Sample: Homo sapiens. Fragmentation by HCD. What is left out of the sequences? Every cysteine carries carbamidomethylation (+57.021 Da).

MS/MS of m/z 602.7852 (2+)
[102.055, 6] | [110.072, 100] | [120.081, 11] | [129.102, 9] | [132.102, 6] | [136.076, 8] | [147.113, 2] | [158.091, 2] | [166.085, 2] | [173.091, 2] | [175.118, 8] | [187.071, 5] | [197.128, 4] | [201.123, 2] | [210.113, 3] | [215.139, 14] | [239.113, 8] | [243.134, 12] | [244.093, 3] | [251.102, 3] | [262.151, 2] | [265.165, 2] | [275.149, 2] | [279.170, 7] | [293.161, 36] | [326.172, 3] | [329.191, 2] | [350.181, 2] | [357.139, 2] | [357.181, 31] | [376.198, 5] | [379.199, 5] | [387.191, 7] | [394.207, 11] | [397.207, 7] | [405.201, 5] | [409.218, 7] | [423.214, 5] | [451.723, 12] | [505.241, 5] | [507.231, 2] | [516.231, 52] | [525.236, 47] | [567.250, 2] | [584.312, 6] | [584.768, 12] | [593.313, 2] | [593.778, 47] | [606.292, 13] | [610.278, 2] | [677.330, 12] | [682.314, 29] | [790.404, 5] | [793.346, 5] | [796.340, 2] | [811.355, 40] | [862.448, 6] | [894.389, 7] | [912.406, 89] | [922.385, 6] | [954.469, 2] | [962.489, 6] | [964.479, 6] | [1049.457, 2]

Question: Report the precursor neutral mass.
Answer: Multiplying (m/z − 1.00728) by 2 gives a neutral mass of 1203.556 Da.

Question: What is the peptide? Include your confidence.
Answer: (+42.01)-LHTESGEFSR
Confidence: 99%

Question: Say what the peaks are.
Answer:
102.055	immonium E
110.072	immonium H
120.081	immonium F
158.091	y1-NH3
175.118	y1
187.071	internal GE
239.113	internal HT
262.151	y2
265.165	a2
275.149	b2-H2O
293.161	b2
376.198	b3-H2O
394.207	b3
409.218	y3
505.241	b4-H2O
516.231	y9-H2O++
525.236	y9++
593.778	precursor-H2O++
610.278	b5
682.314	y6
793.346	y7-H2O
796.340	b7
811.355	y7
894.389	y8-H2O
912.406	y8
1049.457	y9